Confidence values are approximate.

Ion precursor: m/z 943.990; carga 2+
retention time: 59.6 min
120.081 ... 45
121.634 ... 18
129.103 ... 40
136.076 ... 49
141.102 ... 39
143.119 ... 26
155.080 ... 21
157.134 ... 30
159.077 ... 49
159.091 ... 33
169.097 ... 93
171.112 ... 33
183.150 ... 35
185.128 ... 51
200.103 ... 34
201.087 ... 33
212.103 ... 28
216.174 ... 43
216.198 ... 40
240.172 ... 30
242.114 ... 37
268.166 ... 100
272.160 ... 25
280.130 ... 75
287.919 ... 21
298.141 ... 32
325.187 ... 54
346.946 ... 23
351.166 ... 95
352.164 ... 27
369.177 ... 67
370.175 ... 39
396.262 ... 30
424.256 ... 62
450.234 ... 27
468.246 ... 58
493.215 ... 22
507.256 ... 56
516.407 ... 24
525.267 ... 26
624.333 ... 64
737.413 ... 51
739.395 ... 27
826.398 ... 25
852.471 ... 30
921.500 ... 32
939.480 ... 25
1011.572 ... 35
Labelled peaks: b2+ (201.087), b3+ (298.141), b4+ (369.177), b5+ (468.246), b6+ (525.267), b7+ (624.333), b8+ (737.413), b10+ (939.480), y2-H2O+ (159.077), y3-H2O+ (272.160), b3-H2O+ (280.130), b4-H2O+ (351.166), b5-H2O+ (450.234), b6-H2O+ (507.256), int(PAV) (268.166), int(PAVG) (325.187), int(PAVGV) (424.256)
Peptide call: EAPAVGVISDISAQTSALAS (confidence 90%)
Modifications: none
Chemical formula: C80H135N21O31
Share of listed intensity explained: 46%
Cleavages seen: 8 of 19
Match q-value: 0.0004
Precursor neutral mass: 1885.965 Da
Peptide ends: one end was not made by the enzyme
Residues whose order the peaks leave open: E1-A2, S9-D10, I11-S20

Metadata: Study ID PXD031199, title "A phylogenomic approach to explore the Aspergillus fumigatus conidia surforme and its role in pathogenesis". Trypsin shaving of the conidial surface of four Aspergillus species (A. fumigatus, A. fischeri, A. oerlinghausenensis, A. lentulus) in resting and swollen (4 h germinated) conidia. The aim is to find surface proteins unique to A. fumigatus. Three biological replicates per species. Recorded for this sample: material: conidial surface peptides (trypsin shaving); medium: potato dextrose agar. The protein sample was treated with trypsin for digestion. Acquired on Q Exactive HF.